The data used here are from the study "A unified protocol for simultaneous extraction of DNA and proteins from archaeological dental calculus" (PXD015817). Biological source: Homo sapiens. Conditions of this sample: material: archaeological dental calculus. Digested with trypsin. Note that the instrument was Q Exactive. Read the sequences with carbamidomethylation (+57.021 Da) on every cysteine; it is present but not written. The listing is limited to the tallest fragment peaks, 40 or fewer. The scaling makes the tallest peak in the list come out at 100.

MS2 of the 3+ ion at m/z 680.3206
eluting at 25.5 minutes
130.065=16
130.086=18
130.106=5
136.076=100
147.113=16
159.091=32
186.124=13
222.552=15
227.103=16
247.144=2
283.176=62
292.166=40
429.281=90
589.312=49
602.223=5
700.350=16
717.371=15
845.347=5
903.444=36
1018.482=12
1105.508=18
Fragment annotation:
ion	m/z
y1 +K	147.11
y4 +PGK	429.28
y5 +C	589.31
y6 +Q	717.37
y7 +W	903.44
y8 +D	1018.48
y9 +S	1105.51
b2 +YK	292.17
y1-NH3	130.09
y6-NH3	700.35
internal GK	186.12
internal PE	227.10
internal PGK	283.18
internal PECQS	602.22
imm. Y	136.08
imm. W	159.09
Potential peptides:
- YKKPECQSDWQCPGKK (99%)
Modifications: only the fixed ones
Elemental formula: C88H135N25O27S2
Calculated monoisotopic mass: 2037.9401 Da
Error: -0.0 ppm
Bonds covered: 8 of 15
Protein match: Antileukoproteinase (SLPI, P03973)
Measured neutral mass: 2037.940 Da